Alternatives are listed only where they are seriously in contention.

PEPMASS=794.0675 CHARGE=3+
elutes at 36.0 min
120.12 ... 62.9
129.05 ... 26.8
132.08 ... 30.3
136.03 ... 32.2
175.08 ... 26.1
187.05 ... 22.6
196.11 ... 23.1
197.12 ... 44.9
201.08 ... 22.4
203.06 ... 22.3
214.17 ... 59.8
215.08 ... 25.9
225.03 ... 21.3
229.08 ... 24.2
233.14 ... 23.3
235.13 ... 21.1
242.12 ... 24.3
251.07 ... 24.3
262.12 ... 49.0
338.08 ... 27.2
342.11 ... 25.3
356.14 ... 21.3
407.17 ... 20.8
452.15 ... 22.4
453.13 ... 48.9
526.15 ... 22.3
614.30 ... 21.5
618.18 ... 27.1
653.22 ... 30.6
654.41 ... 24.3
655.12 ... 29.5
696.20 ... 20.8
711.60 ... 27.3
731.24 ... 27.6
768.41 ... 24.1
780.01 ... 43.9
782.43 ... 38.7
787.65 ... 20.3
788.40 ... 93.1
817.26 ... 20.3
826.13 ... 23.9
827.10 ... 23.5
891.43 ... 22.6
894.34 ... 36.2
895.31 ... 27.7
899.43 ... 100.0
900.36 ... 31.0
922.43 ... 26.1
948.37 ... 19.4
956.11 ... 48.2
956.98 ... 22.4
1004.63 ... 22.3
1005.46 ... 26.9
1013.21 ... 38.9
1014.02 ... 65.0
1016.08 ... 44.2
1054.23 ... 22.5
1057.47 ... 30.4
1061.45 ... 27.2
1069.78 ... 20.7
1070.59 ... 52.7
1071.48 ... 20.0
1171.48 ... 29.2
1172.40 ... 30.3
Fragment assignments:
* 175.08 = y1 +R
* 262.12 = y2 +S
* 196.11 = y3++ +E
* 618.18 = y5 +NI
* 731.24 = y6 +L
* 894.34 = y7 +Y
* 1057.47 = y8 +Y
* 1171.48 = y9 +N
* 655.12 = y10++ +H
* 711.60 = y11++ +L
* 768.41 = y12++ +N
* 826.13 = y13++ +D
* 899.43 = y14++ +F
* 956.11 = y15++ +I
* 1013.21 = y16++ +D
* 242.12 = b2 +QL
* 225.03 = b2-NH3
* 338.08 = b3-NH3
* 452.15 = b4-H2O
* 453.13 = b4-NH3
* 653.22 = b11-H2O++
* 214.17 = a2
* 120.12 = immonium F
* 136.03 = immonium Y
Assignment: QLLDIFDNLHNYYLNIESR (confidence 99%)
PTMs: none; Calculated monoisotopic mass: 2379.1859 Da; Explained intensity: 43%; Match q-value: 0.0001; Measured neutral mass: 2379.181 Da; Stretches of unproven order: Q1-L2, N15-I16

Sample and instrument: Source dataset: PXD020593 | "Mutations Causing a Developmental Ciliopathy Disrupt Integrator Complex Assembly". The study covers Drosophila melanogaster and Homo sapiens. The sample: strain: S2. enzyme=trypsin. Run on Orbitrap Fusion. MS2 resolution: low (0.5 m/z tolerance).